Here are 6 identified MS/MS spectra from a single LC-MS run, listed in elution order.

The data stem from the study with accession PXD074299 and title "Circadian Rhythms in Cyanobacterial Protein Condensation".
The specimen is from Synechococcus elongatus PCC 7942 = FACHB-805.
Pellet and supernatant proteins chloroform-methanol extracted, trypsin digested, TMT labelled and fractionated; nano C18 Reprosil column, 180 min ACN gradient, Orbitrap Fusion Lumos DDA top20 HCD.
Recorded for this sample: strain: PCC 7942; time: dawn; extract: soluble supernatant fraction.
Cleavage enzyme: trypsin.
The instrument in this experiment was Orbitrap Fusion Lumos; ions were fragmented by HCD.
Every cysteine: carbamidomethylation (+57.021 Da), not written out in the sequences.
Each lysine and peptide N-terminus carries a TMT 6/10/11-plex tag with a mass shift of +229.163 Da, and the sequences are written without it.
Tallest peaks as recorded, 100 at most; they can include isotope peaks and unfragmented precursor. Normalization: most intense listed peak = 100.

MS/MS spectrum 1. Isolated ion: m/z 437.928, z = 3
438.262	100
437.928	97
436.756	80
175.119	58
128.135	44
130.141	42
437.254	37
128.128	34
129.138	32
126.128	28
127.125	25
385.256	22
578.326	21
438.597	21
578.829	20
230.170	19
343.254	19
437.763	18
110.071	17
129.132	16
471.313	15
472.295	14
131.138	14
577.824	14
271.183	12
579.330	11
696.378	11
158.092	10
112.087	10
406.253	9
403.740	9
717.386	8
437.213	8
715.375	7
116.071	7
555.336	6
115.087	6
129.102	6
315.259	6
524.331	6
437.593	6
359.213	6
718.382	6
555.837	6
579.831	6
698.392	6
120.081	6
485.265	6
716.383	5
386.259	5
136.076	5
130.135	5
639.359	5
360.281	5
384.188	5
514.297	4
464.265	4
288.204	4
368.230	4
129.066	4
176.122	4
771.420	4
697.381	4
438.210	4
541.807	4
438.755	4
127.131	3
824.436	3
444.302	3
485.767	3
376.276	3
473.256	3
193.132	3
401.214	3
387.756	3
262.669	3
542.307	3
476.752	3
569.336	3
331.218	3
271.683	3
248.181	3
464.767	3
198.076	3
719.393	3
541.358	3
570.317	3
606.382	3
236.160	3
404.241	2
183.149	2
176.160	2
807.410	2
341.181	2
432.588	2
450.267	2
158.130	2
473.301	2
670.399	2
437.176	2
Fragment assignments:
- R-NH3 immonium, 112.087
- reporter ion, 126.128
- reporter ion, 127.125
- reporter ion, 127.131
- reporter ion, 128.128
- reporter ion, 128.135
- reporter ion, 129.132
- reporter ion, 129.138
- reporter ion, 130.135
- reporter ion, 130.141
- reporter ion, 131.138
- y1-NH3, 158.092
- y1, 175.119
- y1 isotope, 176.122
- y3²⁺, 193.132
- tag ion, 230.170
- y4-NH3²⁺, 262.669
- y4²⁺, 271.183
- y4²⁺ isotope, 271.683
- y2, 288.204
- a1, 315.259
- b1, 343.254
- y3-NH3, 368.230
- y3, 385.256
- y3 isotope, 386.259
- precursor³⁺, 437.928
- precursor³⁺ isotope, 438.262
- precursor³⁺ 2nd isotope, 438.597
- b6²⁺, 464.265
- b6²⁺ isotope, 464.767
- b2, 471.313
- y8-NH3²⁺, 476.752
- y8²⁺, 485.265
- y8²⁺ isotope, 485.767
- y4-NH3, 524.331
- y4, 541.358
- b8²⁺, 569.336
- y6-NH3, 696.378
- y6-NH3 isotope, 697.381
- b5, 771.420
- y7-NH3, 824.436
Interpretation: LQQGDRPLR, 99%
Calculated monoisotopic mass: 1310.7622 Da
Intensity explained: 61%

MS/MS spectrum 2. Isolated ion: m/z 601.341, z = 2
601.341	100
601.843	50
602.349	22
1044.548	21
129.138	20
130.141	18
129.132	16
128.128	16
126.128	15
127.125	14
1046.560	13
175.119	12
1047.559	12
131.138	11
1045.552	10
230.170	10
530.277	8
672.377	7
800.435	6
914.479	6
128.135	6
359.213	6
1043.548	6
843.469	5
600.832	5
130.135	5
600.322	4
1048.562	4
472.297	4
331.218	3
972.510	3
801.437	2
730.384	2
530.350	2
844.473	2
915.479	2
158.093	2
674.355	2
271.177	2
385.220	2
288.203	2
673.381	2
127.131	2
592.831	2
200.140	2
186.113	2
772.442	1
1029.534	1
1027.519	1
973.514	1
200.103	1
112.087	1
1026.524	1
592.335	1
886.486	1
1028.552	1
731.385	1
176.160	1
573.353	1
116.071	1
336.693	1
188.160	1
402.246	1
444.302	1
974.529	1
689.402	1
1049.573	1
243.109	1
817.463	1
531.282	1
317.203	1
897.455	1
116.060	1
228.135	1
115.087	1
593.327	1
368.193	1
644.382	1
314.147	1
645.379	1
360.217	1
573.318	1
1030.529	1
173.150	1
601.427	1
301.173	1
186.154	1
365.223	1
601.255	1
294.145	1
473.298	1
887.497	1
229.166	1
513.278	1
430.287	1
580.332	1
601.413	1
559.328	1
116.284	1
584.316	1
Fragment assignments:
- R-NH3 immonium, 112.087
- reporter ion, 126.128
- reporter ion, 127.125
- reporter ion, 127.131
- reporter ion, 128.128
- reporter ion, 128.135
- reporter ion, 129.132
- reporter ion, 129.138
- reporter ion, 130.135
- reporter ion, 130.141
- reporter ion, 131.138
- y1-NH3, 158.093
- y1, 175.119
- tag ion, 230.170
- y2-NH3, 271.177
- y2, 288.203
- y5²⁺, 301.173
- int(AQN), 314.147
- a1, 331.218
- b1, 359.213
- b1 isotope, 360.217
- y3-NH3, 385.220
- y3, 402.246
- a2, 444.302
- b2, 472.297
- b2 isotope, 473.298
- y4-NH3, 513.278
- y5-NH3, 584.316
- precursor-H2O²⁺, 592.335
- precursor-NH3²⁺, 592.831
- precursor-NH3²⁺ isotope, 593.327
- precursor²⁺, 601.341
- precursor²⁺ isotope, 601.843
- precursor²⁺ 2nd isotope, 602.349
- a4, 644.382
- b4, 672.377
- b4 isotope, 673.381
- y6, 730.384
- y6 isotope, 731.385
- a5, 772.442
- b5, 800.435
- b5 isotope, 801.437
- y7, 843.469
- y7 isotope, 844.473
- a6, 886.486
- a6 isotope, 887.497
- b6-NH3, 897.455
- b6, 914.479
- b6 isotope, 915.479
Interpretation: ELEAQNIR, 99%
Calculated monoisotopic mass: 1200.6665 Da
Intensity explained: 76%

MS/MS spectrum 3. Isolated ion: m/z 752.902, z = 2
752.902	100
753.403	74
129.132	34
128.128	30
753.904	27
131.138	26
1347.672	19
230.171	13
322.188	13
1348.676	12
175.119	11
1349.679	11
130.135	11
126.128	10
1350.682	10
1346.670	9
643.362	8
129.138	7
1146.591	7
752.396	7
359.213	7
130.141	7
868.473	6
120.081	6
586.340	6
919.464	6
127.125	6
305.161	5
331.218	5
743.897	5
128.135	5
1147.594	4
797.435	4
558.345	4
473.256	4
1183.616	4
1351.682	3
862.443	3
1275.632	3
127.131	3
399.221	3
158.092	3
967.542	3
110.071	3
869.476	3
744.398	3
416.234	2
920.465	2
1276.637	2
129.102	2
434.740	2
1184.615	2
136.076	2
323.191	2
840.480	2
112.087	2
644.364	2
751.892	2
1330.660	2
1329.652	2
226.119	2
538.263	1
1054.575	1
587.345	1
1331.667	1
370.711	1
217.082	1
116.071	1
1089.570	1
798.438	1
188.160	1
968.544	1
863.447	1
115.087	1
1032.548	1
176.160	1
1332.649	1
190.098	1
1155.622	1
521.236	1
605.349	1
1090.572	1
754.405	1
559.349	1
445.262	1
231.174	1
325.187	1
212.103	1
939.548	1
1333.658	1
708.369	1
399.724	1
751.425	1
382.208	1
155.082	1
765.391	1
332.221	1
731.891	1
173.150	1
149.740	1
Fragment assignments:
- R-NH3 immonium, 112.087
- F immonium, 120.081
- reporter ion, 126.128
- reporter ion, 127.125
- reporter ion, 127.131
- reporter ion, 128.128
- reporter ion, 128.135
- reporter ion, 129.132
- reporter ion, 129.138
- reporter ion, 130.135
- reporter ion, 130.141
- reporter ion, 131.138
- int(GP), 155.082
- y1-NH3, 158.092
- y1, 175.119
- int(GPG), 212.103
- int(SE), 217.082
- int(PGA), 226.119
- tag ion, 230.171
- tag ion isotope, 231.174
- y2-NH3, 305.161
- y2, 322.188
- y2 isotope, 323.191
- int(GLGP), 325.187
- a1, 331.218
- a1 isotope, 332.221
- b1, 359.213
- b2, 416.234
- a3, 445.262
- b3, 473.256
- y4-NH3, 521.236
- y4, 538.263
- a4, 558.345
- a4 isotope, 559.349
- b4, 586.340
- b4 isotope, 587.345
- b5, 643.362
- b5 isotope, 644.364
- y6, 708.369
- precursor-H2O²⁺, 743.897
- precursor-H2O²⁺ isotope, 744.398
- precursor²⁺, 752.902
- precursor²⁺ isotope, 753.403
- precursor²⁺ 2nd isotope, 753.904
- precursor²⁺ 3rd isotope, 754.405
- y7, 765.391
- b7, 797.435
- b7 isotope, 798.438
- a8, 840.480
- y8, 862.443
- y8 isotope, 863.447
- b8, 868.473
- b8 isotope, 869.476
- y9, 919.464
- y9 isotope, 920.465
- a9, 939.548
- b9, 967.542
- b9 isotope, 968.544
- y10, 1032.548
- b10, 1054.575
- y11, 1089.570
- y11 isotope, 1090.572
- y12, 1146.591
- y12 isotope, 1147.594
- a11, 1155.622
- b11, 1183.616
- b11 isotope, 1184.615
Interpretation: EGGLGPGAVSEFR, 99%
Calculated monoisotopic mass: 1503.7884 Da
Intensity explained: 82%

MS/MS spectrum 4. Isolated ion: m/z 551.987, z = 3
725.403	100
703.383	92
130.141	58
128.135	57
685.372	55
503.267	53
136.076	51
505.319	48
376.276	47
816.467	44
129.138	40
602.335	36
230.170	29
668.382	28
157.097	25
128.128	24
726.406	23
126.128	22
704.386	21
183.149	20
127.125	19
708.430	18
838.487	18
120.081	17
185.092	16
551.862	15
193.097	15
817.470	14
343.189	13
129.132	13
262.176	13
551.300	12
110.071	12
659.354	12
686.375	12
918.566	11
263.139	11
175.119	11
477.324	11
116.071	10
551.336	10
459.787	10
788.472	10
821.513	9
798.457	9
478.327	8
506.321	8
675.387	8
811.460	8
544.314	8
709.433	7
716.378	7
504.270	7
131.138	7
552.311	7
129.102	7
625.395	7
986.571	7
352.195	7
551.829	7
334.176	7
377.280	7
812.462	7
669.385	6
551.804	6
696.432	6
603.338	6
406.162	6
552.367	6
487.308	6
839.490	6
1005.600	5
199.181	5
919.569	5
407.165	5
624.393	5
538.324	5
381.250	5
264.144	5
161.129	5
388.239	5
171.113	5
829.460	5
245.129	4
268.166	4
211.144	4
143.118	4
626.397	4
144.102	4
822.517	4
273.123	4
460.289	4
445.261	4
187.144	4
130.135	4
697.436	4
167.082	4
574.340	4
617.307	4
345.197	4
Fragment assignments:
- reporter ion, 126.128
- reporter ion, 127.125
- reporter ion, 128.128
- reporter ion, 128.135
- reporter ion, 129.132
- reporter ion, 129.138
- reporter ion, 130.135
- reporter ion, 130.141
- reporter ion, 131.138
- Y immonium, 136.076
- int(IG-CO), 143.118
- int(IG), 171.113
- tag ion, 230.170
- int(IGY), 334.176
- y1, 376.276
- y1 isotope, 377.280
- b2, 388.239
- y2-H2O, 487.308
- b3, 503.267
- b3 isotope, 504.270
- y2, 505.319
- y2 isotope, 506.321
- a4, 574.340
- b4, 602.335
- b4 isotope, 603.338
- y3, 668.382
- y3 isotope, 669.385
- a5, 675.387
- b5-H2O, 685.372
- b5-H2O isotope, 686.375
- b5, 703.383
- b5 isotope, 704.386
- y4, 725.403
- y4 isotope, 726.406
- a6, 788.472
- b6-H2O, 798.457
- b6, 816.467
- b6 isotope, 817.470
- y5, 838.487
- y5 isotope, 839.490
- b8, 986.571
Interpretation: SADVTLIGYEK, 99%
Calculated monoisotopic mass: 1652.9391 Da
Intensity explained: 68%

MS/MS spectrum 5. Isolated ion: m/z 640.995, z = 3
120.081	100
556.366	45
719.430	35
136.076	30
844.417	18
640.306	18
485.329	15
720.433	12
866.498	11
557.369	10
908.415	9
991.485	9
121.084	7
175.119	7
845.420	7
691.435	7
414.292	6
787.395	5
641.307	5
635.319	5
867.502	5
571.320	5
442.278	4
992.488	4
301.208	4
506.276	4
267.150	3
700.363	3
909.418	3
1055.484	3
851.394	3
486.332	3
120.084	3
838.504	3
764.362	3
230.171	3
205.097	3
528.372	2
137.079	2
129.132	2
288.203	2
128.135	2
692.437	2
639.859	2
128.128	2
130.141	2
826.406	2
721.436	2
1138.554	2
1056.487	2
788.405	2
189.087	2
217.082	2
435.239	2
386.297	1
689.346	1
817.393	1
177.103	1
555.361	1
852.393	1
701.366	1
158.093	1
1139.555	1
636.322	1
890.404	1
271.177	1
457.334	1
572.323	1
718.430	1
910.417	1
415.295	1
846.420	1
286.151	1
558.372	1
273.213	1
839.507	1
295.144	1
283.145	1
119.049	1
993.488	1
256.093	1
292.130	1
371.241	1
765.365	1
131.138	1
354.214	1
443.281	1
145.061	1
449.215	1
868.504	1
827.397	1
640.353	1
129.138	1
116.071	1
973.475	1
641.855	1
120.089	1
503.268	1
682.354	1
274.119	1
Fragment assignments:
- F immonium, 120.081
- F immonium isotope, 121.084
- reporter ion, 128.128
- reporter ion, 128.135
- reporter ion, 129.132
- reporter ion, 129.138
- reporter ion, 130.141
- reporter ion, 131.138
- Y immonium, 136.076
- Y immonium isotope, 137.079
- int(GS), 145.061
- y1-NH3, 158.093
- y1, 175.119
- int(FG-CO), 177.103
- int(SE-CO), 189.087
- int(FG), 205.097
- int(SE), 217.082
- tag ion, 230.171
- int(FF-CO), 267.150
- y2-NH3, 271.177
- a1, 273.213
- int(FGS-H2O), 274.119
- y2, 288.203
- int(FGS), 292.130
- int(FF), 295.144
- b1, 301.208
- y3-CH4SO, 371.241
- a2, 386.297
- b2, 414.292
- b2 isotope, 415.295
- y3, 435.239
- y4-CH4SO, 442.278
- y4-CH4SO isotope, 443.281
- a3, 457.334
- b3, 485.329
- b3 isotope, 486.332
- y4, 506.276
- a4, 528.372
- b4, 556.366
- b4 isotope, 557.369
- b4 2nd isotope, 558.372
- y5-CH4SO, 571.320
- y5-CH4SO isotope, 572.323
- y5, 635.319
- y5 isotope, 636.322
- a5, 691.435
- a5 isotope, 692.437
- y6-CH4SO, 700.363
- y6-CH4SO isotope, 701.366
- b5, 719.430
- b5 isotope, 720.433
- b5 2nd isotope, 721.436
- y6, 764.362
- y6 isotope, 765.365
- y7-CH4SO, 787.395
- y7-CH4SO isotope, 788.405
- a6, 838.504
- a6 isotope, 839.507
- y8-CH4SO, 844.417
- y8-CH4SO isotope, 845.420
- y8-CH4SO 2nd isotope, 846.420
- y7, 851.394
- y7 isotope, 852.393
- b6, 866.498
- b6 isotope, 867.502
- b6 2nd isotope, 868.504
- y8-H2O, 890.404
- y8, 908.415
- y8 isotope, 909.418
- y8 2nd isotope, 910.417
- y9-CH4SO, 991.485
- y9-CH4SO isotope, 992.488
- y9-CH4SO 2nd isotope, 993.488
- y9, 1055.484
- y9 isotope, 1056.487
- y10-CH4SO, 1138.554
- y10-CH4SO isotope, 1139.555
Interpretation: ALAAYFFGSEEAM[+15.9949]IR, 99%
Calculated monoisotopic mass: 1919.9654 Da
Intensity explained: 91%

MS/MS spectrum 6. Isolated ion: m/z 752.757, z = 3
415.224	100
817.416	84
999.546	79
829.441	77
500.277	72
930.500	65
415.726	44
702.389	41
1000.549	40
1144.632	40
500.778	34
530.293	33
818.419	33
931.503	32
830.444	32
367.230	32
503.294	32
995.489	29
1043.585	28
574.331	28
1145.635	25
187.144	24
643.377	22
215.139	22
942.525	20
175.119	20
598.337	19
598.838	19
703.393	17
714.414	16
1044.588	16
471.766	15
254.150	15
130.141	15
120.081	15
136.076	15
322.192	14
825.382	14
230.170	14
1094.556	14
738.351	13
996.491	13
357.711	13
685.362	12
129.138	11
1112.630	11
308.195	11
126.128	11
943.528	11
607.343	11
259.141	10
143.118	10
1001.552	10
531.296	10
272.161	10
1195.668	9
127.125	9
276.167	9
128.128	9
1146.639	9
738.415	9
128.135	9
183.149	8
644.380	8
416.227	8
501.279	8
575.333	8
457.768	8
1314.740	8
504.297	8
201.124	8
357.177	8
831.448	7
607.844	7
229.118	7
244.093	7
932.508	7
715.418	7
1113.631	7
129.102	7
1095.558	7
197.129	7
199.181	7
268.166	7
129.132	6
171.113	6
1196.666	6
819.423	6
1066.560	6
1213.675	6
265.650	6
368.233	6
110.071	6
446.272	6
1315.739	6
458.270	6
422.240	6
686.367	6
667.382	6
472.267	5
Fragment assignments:
- H immonium, 110.071
- reporter ion, 126.128
- reporter ion, 127.125
- reporter ion, 128.128
- reporter ion, 128.135
- reporter ion, 129.132
- reporter ion, 129.138
- reporter ion, 130.141
- Y immonium, 136.076
- int(LG-CO), 143.118
- int(LG), 171.113
- y1, 175.119
- int(IT-CO), 187.144
- int(IT-H2O), 197.129
- int(DL-CO), 201.124
- int(IT), 215.139
- int(DL), 229.118
- tag ion, 230.170
- int(DQ), 244.093
- int(GIT-H2O), 254.150
- y2-NH3, 259.141
- b2²⁺, 265.650
- int(GIT), 272.161
- y2, 276.167
- b3²⁺, 322.192
- int(IDQ), 357.177
- b4²⁺, 357.711
- b1, 367.230
- b1 isotope, 368.233
- b5²⁺, 415.224
- b5²⁺ isotope, 415.726
- b5²⁺ 2nd isotope, 416.227
- y4, 446.272
- b6²⁺, 471.766
- b6²⁺ isotope, 472.267
- b7²⁺, 500.277
- b7²⁺ isotope, 500.778
- b7²⁺ 2nd isotope, 501.279
- y5, 503.294
- y5 isotope, 504.297
- b2, 530.293
- b2 isotope, 531.296
- y6, 574.331
- y6 isotope, 575.333
- b9-H2O²⁺, 598.337
- b9-H2O²⁺ isotope, 598.838
- b9²⁺, 607.343
- b9²⁺ isotope, 607.844
- b3, 643.377
- b3 isotope, 644.380
- y7-NH3, 685.362
- y7-NH3 isotope, 686.367
- y7, 702.389
- y7 isotope, 703.393
- b4, 714.414
- b4 isotope, 715.418
- y8, 817.416
- y8 isotope, 818.419
- y8 2nd isotope, 819.423
- b5, 829.441
- b5 isotope, 830.444
- b5 2nd isotope, 831.448
- y9, 930.500
- y9 isotope, 931.503
- y9 2nd isotope, 932.508
- b6, 942.525
- b6 isotope, 943.528
- b7, 999.546
- b7 isotope, 1000.549
- b7 2nd isotope, 1001.552
- y10, 1043.585
- y10 isotope, 1044.588
- b8, 1112.630
- b8 isotope, 1113.631
- y11, 1144.632
- y11 isotope, 1145.635
- y11 2nd isotope, 1146.639
- b9-H2O, 1195.668
- b9-H2O isotope, 1196.666
- b9, 1213.675
- y13, 1314.740
- y13 isotope, 1315.739
Interpretation: HYLADLGITLIDQAGGITR, 99%
Calculated monoisotopic mass: 2255.2477 Da
Intensity explained: 90%